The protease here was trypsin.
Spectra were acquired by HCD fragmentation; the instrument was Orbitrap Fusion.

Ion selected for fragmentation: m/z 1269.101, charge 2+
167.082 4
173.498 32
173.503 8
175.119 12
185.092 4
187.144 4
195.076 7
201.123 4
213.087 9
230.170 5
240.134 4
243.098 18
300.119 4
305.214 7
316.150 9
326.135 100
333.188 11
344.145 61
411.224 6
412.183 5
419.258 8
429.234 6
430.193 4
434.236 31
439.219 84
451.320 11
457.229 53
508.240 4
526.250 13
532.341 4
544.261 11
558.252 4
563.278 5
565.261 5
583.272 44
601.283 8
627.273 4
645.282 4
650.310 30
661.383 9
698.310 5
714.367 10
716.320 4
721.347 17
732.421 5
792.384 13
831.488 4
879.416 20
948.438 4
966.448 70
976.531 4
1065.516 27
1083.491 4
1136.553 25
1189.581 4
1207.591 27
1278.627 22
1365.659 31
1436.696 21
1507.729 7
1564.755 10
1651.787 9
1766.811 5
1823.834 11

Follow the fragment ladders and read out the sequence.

From precursor m/z 1269.101 and charge 2+, the neutral mass comes to 2536.187 Da.

From the C-terminus, the y series, with water plus one proton (19.018) as its origin:
y1 175.119: +156.101 = R
y3 333.188: +158.069 = a gap that could be A + S, or G + T
y4 434.236: +101.048 = T
y5 563.278: +129.042 = E
y6 650.310: +87.032 = S
y7 721.347: +71.037 = A
y8 792.384: +71.037 = A
y9 879.416: +87.032 = S
y10 966.448: +87.032 = S
y11 1065.516: +99.068 = V
y12 1136.553: +71.037 = A
y13 1207.591: +71.038 = A
y14 1278.627: +71.036 = A
y15 1365.659: +87.032 = S
y16 1436.696: +71.037 = A
y17 1507.729: +71.033 = A
y18 1564.755: +57.026 = G
y19 1651.787: +87.032 = S
y20 1766.811: +115.024 = D
y21 1823.834: +57.023 = G
From the final y ion to the whole peptide (MH+): 713.36 = a gap, not read here

Stepping through the b ions from the N-terminus, beginning from a proton (1.007):
b2 243.098: +242.091 = a gap that could be N + Q
b3 344.145: +101.047 = T
b4 457.229: +113.084 = L/I
b5 544.261: +87.032 = S
b6 601.283: +57.022 = G
b7 714.367: +113.084 = L/I

Partial sequence: <242.091>TLSGLGDSGAASAAAVSSAASET<158.069>R. Mass does not tell L from I, so L stands for either.

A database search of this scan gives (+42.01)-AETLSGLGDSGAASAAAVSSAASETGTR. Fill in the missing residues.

242.091 Da is (+42.01)-AE, whose residues add up to 242.090.
158.069 Da is GT, whose residues add up to 158.069.
The peptide's calculated mass is 2536.189 Da.

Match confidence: 0.99
Ion assignments: y1 (175.119), y3 (333.188), y4 (434.236), y5 (563.278), y6 (650.310), y7 (721.347), y8 (792.384), y9 (879.416), y10 (966.448), y11 (1065.516), y12 (1136.553), y13 (1207.591), y14 (1278.627), y15 (1365.659), y16 (1436.696), y17 (1507.729), y18 (1564.755), y19 (1651.787), y20 (1766.811), y21 (1823.834), b2 (243.098), b3 (344.145), b4 (457.229), b5 (544.261), b6 (601.283), b7 (714.367), y10-H2O (948.438), y13-H2O (1189.581), b3-H2O (326.135), b4-H2O (439.219), b5-H2O (526.250), b6-H2O (583.272), b12-H2O (1083.491), a3 (316.150), a4 (429.234), LS internal (201.123)